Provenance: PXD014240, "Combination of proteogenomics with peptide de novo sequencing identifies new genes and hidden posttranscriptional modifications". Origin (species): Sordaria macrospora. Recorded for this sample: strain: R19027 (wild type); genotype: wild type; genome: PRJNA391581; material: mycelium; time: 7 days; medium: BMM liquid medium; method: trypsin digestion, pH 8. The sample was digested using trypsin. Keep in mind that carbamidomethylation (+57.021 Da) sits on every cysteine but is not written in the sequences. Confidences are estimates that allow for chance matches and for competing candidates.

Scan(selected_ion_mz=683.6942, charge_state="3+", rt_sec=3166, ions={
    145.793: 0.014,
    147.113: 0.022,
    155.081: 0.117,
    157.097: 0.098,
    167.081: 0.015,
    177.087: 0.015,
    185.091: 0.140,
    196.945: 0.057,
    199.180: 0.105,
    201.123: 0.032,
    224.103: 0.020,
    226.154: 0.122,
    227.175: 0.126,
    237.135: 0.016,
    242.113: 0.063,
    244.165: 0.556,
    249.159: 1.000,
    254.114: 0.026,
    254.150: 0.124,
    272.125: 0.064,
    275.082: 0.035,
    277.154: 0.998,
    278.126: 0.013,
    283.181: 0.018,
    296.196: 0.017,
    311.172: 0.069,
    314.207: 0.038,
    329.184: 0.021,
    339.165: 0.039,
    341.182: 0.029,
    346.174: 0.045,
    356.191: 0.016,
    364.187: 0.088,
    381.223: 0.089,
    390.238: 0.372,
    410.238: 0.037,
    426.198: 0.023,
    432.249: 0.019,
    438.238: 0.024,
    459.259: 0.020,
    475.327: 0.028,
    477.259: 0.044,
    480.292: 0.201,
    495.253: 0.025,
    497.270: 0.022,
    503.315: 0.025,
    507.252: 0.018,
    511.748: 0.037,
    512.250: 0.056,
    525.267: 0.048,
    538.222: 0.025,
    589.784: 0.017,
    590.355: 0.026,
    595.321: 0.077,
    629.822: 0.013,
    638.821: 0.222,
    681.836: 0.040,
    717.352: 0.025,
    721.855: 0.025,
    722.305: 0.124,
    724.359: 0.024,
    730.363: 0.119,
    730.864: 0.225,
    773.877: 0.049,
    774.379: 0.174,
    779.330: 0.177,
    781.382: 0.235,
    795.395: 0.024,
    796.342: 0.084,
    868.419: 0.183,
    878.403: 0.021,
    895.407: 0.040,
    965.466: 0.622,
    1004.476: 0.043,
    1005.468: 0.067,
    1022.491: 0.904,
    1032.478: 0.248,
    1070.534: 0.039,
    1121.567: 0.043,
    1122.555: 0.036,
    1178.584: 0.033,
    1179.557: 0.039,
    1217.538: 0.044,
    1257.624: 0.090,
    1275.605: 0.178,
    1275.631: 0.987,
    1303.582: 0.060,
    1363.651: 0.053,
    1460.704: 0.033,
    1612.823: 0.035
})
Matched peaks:
147.113 y1
155.081 PG internal
157.097 GV internal
167.081 SP-H2O internal
185.091 SP internal
199.180 LL-CO internal
201.123 LS internal
224.103 SPG-H2O internal
226.154 y2-H2O
227.175 LL internal
237.135 VH internal
242.113 SPG internal
244.165 y2
249.159 a2
254.114 SPS-H2O internal
254.150 PGV internal
272.125 SPS internal
277.154 b2
296.196 LLS-H2O internal
311.172 PGVG internal
314.207 LLS internal
339.165 PSPG internal
341.182 SPGV internal
381.223 y3
390.238 b3
426.198 y8-NH3^2+
475.327 a4
480.292 y4
495.253 PSPGVG internal
503.315 b4
511.748 y10^2+
590.355 b5
595.321 y5
681.836 y14^2+
721.855 y15-NH3^2+
724.359 y6
730.363 y15^2+
773.877 y16^2+
781.382 y7
868.419 y8
965.466 y9
1004.476 y10-H2O
1005.468 y10-NH3
1022.491 y10
1121.567 y11
1178.584 y12
1257.624 y13-H2O
1275.631 y13
What it could be: {"YLLLSPSPGVGPSGEDVHPK": "confident"}
Modifications: none
Chemical formula: C93H145N23O29
Monoisotopic mass: 2048.0579 Da
Mass error: +1.4 ppm
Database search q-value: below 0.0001
Stretches of unproven order: Y1-L2